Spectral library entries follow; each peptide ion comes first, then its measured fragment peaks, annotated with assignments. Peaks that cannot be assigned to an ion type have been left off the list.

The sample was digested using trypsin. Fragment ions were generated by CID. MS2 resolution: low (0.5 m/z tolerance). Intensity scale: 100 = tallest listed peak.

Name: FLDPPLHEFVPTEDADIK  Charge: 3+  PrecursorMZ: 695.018
233.1 7 a2
260.3 4 y2
261.1 5 b2
376.2 8 b3
377.2 1 b3 iso1
444.8 36 y8 2+
494.3 2 y9 2+
549.0 5 b9 2+
598.5 45 b10 2+
672.4 2 y6-H2O
683.4 4 b6
791.5 3 y7
820.6 5 b7
821.4 2 b7 iso1
854.7 97 y15 2+
888.5 35 y8
889.4 14 y8 iso1
903.3 9 y16-H2O 2+ or b16-H2O 2+
912.2 100 y16 2+
968.8 4 y17 2+
987.6 2 y9
1096.6 3 b9
1097.6 2 b9 iso1
1195.6 18 b10
1196.6 11 b10 iso1
Est. probability: 99%

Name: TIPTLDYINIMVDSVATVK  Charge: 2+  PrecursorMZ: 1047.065
641.4 3 b6
719.5 3 y7
786.5 4 b7-H2O
818.5 12 y8
819.6 3 y8 iso1
899.6 3 b8-H2O
917.6 3 b8
931.0 15 y17-H2O 2+
940.1 100 y17 2+
949.6 16 y9
1014.6 5 b9-NH3
1062.8 3 y10
1144.6 4 b10
1176.7 18 y11
1275.8 3 b11
1289.9 5 y12
1453.0 5 y13
1559.9 3 b14-NH3
1560.8 2 b14-NH3 iso1
1567.8 5 y14
1879.0 3 y17
Est. probability: 99%

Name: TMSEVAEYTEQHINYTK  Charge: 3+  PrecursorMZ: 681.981
530.3 2 b5-H2O
713.5 4 y11 2+
749.1 22 y12 2+
798.6 13 y13 2+
863.2 8 y14 2+
897.6 9 y15-H2O 2+
906.6 100 y15 2+
Est. probability: 99%